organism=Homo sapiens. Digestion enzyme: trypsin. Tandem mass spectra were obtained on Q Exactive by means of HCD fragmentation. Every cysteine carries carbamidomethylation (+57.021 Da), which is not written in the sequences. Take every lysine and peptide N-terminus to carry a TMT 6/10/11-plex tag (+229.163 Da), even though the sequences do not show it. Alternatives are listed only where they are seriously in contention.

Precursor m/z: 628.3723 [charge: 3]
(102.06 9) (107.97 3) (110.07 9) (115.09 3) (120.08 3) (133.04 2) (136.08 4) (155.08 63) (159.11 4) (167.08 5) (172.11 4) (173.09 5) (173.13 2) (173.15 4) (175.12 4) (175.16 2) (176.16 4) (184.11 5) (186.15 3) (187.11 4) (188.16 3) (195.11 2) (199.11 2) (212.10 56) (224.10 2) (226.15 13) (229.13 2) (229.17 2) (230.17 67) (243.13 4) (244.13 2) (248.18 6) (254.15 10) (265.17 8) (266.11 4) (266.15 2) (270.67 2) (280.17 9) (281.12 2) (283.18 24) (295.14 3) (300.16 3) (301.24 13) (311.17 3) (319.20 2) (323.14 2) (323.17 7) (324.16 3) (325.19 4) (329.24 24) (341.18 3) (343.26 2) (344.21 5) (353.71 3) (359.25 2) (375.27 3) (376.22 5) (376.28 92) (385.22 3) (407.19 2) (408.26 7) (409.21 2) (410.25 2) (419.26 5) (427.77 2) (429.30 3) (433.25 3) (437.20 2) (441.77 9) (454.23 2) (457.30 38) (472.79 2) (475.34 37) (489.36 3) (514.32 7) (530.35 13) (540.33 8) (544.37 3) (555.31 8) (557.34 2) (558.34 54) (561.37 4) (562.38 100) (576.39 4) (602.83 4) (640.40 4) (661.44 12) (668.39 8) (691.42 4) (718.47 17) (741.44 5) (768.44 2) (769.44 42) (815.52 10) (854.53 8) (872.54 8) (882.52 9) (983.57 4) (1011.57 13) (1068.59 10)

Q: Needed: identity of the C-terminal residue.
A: K, that is, lysine.

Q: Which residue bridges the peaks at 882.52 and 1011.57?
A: Delta = 129.05; match: glutamate (E) (residue mass 129.04).

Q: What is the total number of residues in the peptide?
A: It contains 14 residues.

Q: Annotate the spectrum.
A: 376.28 -> y1 +K; 475.34 -> y2 +V; 562.38 -> y3 +S; 661.44 -> y4 +V; 718.47 -> y5 +G; 815.52 -> y6 +P; 408.26 -> y6++; 872.54 -> y7 +G; 329.24 -> b1 +V; 457.30 -> b2 +Q; 558.34 -> b3 +T; 769.44 -> b5 +PN; 882.52 -> b6 +L; 1011.57 -> b7 +E; 1068.59 -> b8 +G; 359.25 -> y1-NH3; 544.37 -> y3-H2O; 854.53 -> y7-H2O; 427.77 -> y7-H2O++; 983.57 -> y8-H2O; 540.33 -> b3-H2O; 301.24 -> a1; 429.30 -> a2; 530.35 -> a3; 741.44 -> a5; 155.08 -> int(GP); 159.11 -> int(VS-CO); 184.11 -> int(PN-CO); 187.11 -> int(VS); 199.11 -> int(TP); 212.10 -> int(PN); 243.13 -> int(LE); 244.13 -> int(GVS); 254.15 -> int(PGV); 300.16 -> int(LEG); 311.17 -> int(GPGV); 325.19 -> int(PNL); 341.18 -> int(PGVS); 454.23 -> int(PNLE); 102.06 -> imm E; 230.17 -> tag ion

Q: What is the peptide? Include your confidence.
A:
#1 VQTPNLEGPGVSVK [99%]

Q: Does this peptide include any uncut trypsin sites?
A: Zero.

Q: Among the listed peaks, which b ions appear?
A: b1, b2, b3, b5, b6, b7 and b8.

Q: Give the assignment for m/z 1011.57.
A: m/z 1011.57 is b7: the first 7 residues (VQTPNLE), charge 1+.